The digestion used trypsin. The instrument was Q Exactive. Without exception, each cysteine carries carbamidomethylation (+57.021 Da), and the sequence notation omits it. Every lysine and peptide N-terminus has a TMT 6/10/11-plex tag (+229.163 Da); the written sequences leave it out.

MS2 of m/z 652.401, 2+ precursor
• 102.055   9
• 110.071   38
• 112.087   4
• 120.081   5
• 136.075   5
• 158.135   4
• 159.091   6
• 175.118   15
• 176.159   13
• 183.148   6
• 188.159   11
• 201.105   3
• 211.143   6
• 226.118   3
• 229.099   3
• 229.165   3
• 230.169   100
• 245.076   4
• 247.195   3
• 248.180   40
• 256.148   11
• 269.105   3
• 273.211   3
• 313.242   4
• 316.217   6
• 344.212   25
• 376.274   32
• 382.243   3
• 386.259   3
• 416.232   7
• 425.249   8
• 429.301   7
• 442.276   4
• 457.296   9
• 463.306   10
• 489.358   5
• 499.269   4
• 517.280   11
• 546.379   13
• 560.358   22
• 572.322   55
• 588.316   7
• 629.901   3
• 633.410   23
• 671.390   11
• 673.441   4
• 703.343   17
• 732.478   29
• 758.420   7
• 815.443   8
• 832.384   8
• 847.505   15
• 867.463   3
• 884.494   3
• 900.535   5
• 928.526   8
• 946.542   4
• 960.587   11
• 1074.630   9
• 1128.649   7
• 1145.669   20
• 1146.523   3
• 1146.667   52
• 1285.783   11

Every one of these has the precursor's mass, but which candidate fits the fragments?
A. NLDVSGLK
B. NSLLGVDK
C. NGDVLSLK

NLDVSGLK, choice A. Ion matches (b and y): 14 for A, 4 for B and 6 for C.

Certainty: firm, 99%
Fragment assignments: 230.169 -> cleaved tag, 316.217 -> a1, 344.212 -> b1, 376.274 -> y1, 429.301 -> a2, 457.296 -> b2, 489.358 -> y2, 546.379 -> y3, 572.322 -> b3, 633.410 -> y4, 671.390 -> b4, 732.478 -> y5, 758.420 -> b5, 815.443 -> b6, 847.505 -> y6, 900.535 -> a7, 928.526 -> b7, 960.587 -> y7